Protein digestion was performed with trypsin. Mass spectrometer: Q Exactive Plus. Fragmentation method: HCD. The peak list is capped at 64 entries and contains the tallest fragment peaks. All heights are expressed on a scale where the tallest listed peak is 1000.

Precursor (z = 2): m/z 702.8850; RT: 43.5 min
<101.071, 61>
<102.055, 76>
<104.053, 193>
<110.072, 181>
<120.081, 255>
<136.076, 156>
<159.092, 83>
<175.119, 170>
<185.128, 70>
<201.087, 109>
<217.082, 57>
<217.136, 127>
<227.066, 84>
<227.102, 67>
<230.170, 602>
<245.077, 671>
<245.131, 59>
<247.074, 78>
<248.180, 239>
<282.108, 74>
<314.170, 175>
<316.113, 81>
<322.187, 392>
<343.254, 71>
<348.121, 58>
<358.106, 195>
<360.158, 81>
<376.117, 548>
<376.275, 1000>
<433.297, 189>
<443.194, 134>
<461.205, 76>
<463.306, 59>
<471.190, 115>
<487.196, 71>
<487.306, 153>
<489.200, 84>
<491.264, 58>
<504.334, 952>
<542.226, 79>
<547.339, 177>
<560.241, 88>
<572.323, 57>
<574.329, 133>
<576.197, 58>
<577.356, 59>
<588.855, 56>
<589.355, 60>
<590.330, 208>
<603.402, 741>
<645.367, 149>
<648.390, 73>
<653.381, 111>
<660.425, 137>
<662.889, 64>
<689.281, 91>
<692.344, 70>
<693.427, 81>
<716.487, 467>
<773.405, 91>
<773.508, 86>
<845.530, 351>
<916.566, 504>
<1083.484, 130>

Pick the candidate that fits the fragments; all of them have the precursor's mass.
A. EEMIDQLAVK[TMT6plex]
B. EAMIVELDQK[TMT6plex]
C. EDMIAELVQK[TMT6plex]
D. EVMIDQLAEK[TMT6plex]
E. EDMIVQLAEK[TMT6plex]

EDMIAELVQK[TMT6plex], labeled C.

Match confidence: 0.99
Peaks accounted for: y1 376.275; y2 504.334; y3 603.402; y4 716.487; y5 845.530; y6 916.566; b2 245.077; b3 376.117; b4 489.200; b5 560.241; b6 689.281; y2-17 487.306; b2-18 227.066; b3-18 358.106; b4-18 471.190; b5-18 542.226; a1 102.055; a2 217.082; a3 348.121; a4 461.205; int IA 185.128; int AE 201.087; int MI-28 217.136; int MI 245.131; int DM 247.074; int IAE 314.170; int DMI 360.158; imm. Q 101.071; imm. M 104.053; cleaved tag 230.170